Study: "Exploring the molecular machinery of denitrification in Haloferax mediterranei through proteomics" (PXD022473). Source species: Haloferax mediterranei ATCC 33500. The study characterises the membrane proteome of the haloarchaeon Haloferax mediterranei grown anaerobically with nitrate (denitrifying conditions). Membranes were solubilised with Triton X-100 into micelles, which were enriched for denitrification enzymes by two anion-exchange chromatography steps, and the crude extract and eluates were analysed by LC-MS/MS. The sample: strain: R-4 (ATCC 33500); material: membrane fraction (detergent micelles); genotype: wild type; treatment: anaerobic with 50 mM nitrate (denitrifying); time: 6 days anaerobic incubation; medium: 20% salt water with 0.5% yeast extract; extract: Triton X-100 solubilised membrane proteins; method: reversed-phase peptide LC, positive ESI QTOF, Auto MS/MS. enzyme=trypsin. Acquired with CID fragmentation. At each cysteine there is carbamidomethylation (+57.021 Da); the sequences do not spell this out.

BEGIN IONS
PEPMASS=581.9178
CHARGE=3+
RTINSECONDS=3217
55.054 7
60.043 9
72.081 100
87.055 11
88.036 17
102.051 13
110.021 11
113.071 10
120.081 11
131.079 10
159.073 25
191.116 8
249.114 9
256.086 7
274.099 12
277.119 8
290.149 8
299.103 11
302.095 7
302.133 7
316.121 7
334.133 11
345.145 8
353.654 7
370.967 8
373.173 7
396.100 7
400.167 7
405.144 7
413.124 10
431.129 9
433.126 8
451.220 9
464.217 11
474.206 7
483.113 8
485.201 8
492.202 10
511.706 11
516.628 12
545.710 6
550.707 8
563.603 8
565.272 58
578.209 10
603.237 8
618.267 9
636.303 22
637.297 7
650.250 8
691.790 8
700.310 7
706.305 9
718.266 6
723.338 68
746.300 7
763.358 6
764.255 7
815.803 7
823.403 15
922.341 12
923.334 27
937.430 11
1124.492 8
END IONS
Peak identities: y3 +EFR (451.22); y4 +N (565.27); y5 +A (636.30); y6 +S (723.34); y8 +DV (937.43); y12++ (700.31); b2 +AS (159.07); b3 +D (274.10); b4 +A (345.15); b5 +F (492.20); b9 (922.34); y6-NH3 (706.31); y6-NH3++ (353.65); y11-NH3++ (618.27); y12-NH3++ (691.79); b5-H2O (474.21); b6-H2O (603.24); a2 (131.08); internal FE (277.12); internal GED (302.10); internal DVS (302.13); V immonium (72.08); N immonium (87.06); F immonium (120.08)
Rank 1: ASDAFEGEDVSANEFR, almost certain
Modifications: none | Formula: C73H106N20O30 | Calculated mass: 1742.7384 Da | Mass error: -3.9 ppm | Cleavages seen: 10 of 15 | Precursor neutral mass: 1742.732 Da